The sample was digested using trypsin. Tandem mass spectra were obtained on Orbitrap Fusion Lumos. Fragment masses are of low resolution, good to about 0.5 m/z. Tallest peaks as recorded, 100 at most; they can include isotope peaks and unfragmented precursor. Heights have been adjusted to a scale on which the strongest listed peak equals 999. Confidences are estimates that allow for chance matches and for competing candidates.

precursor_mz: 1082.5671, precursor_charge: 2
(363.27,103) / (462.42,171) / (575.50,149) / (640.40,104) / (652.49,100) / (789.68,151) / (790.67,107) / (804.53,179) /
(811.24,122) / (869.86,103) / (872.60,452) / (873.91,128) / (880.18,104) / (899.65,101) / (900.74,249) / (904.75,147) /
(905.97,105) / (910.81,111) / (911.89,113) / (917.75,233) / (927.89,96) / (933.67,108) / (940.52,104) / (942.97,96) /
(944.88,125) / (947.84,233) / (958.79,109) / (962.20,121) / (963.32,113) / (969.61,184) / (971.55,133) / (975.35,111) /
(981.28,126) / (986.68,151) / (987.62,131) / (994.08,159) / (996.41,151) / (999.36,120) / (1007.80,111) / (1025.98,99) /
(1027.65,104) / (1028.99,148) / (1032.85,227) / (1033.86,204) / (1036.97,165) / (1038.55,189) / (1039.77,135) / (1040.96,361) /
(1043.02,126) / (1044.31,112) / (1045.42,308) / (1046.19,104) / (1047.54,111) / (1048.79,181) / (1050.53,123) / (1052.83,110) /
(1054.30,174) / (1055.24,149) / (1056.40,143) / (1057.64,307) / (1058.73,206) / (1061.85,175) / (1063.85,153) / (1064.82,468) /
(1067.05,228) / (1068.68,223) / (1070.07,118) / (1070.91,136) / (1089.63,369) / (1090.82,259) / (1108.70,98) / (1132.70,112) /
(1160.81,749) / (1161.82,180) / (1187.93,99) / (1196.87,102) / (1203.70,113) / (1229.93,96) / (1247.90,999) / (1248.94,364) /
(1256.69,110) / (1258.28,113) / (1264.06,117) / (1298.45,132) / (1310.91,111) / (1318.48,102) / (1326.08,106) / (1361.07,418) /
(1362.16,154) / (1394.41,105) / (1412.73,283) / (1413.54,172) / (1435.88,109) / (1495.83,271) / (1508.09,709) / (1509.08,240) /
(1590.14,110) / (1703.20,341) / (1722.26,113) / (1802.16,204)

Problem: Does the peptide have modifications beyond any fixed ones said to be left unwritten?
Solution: No, nothing to report.

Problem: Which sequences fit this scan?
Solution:
1. VSNAADVFLSAGQDTLIVTSR (0.99)

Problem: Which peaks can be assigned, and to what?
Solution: 1247.90 = y12, 1160.81 = y11, 1508.09 = y14, 1361.07 = y13, 1248.94 = y12 M+1, 1703.20 = b17, 900.74 = b9-NH3, 1509.08 = y14 M+1, 917.75 = b9, 1032.85 = y9, 1802.16 = b18, 1161.82 = y11 M+1, 462.42 = y4, 1362.16 = y13 M+1, 986.68 = b10-H2O, 789.68 = y7, 575.50 = y5, 904.75 = y8, 1722.26 = y16, 1590.14 = y15-NH3 or b16, 899.65 = b9-H2O, 1229.93 = y12-H2O

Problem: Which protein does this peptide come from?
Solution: AP2/ERF domain-containing protein (SELMODRAFT_446761, D8SU30), residues 985 to 1005; the same sequence is also encoded elsewhere (other genes: 1).

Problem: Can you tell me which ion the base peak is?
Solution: The peak at m/z 1247.90 is the ion y12, which here means the last 12 residues (SAGQDTLIVTSR), charge 1+.

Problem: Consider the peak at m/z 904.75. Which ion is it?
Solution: m/z 904.75 is labelled y8, which refers to the last 8 residues (DTLIVTSR), charge 1+.

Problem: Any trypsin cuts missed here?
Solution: No, none.